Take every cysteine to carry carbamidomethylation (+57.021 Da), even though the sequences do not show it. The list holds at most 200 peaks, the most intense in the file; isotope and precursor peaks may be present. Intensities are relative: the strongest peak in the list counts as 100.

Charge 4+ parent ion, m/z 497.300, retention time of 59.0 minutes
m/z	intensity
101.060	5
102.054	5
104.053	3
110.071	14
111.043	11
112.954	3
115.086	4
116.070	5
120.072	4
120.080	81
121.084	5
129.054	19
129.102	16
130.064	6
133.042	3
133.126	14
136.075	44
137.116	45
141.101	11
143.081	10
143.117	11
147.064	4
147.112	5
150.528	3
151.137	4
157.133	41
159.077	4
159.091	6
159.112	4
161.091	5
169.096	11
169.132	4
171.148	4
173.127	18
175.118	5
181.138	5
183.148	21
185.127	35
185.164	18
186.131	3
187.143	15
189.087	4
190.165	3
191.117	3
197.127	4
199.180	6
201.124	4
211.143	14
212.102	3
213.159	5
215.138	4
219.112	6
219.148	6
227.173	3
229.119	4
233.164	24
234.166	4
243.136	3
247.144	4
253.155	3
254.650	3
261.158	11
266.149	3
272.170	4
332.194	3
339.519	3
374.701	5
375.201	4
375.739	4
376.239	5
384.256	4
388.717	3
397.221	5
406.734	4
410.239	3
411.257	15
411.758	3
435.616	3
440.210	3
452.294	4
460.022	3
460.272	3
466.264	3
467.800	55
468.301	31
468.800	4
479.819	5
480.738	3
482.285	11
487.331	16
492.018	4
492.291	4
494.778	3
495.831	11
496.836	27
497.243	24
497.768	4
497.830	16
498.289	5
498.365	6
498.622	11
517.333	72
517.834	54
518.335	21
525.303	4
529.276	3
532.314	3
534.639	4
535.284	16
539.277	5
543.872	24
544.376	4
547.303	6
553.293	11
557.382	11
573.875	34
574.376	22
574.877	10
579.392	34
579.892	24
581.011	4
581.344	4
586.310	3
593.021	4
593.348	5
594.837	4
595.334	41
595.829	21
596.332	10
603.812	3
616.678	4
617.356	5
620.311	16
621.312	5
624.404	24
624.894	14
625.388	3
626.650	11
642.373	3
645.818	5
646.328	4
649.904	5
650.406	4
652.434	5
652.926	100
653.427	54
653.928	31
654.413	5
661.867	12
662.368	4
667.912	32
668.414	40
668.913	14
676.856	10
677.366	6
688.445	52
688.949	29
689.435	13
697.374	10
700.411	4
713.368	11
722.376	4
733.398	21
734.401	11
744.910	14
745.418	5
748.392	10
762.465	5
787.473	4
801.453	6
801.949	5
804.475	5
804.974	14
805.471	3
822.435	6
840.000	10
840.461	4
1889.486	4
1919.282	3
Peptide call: LPPASSVSTLVLAPRPKPR (confidence 99%)
Modifications: none | Molecular formula: C90H156N26O24 | Calculated monoisotopic mass: 1985.1786 Da | Share of listed intensity explained: 26% | From protein: Protein fantom (RPGRIP1L, Q68CZ1) | Precursor neutral mass: 1985.171 Da | Order not shown by the fragments: L1-P2, P14-K17
Peak labels: {"175.118": "y1+", "272.170": "y2+", "375.739": "y6++", "411.257": "y7++", "467.800": "y8++", "517.333": "y9++", "573.875": "y10++", "624.404": "y11++", "667.912": "y12++", "804.475": "y15++", "840.000": "y16++", "211.143": "b2+", "466.264": "b5+", "553.293": "b6+", "535.284": "b6-H2O+", "822.435": "b9-H2O+", "183.148": "a2+", "525.303": "a6+", "266.149": "PPA internal", "440.210": "PPASS internal", "539.277": "PPASSV internal", "411.758": "y7++ M+1", "468.301": "y8++ M+1", "468.800": "y8++ M+2", "517.834": "y9++ M+1", "518.335": "y9++ M+2", "574.376": "y10++ M+1", "574.877": "y10++ M+2", "668.414": "y12++ M+1", "668.913": "y12++ M+2"}

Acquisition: In terms of species, the sample is from Homo sapiens. enzyme=trypsin. Tandem mass spectra were obtained by HCD.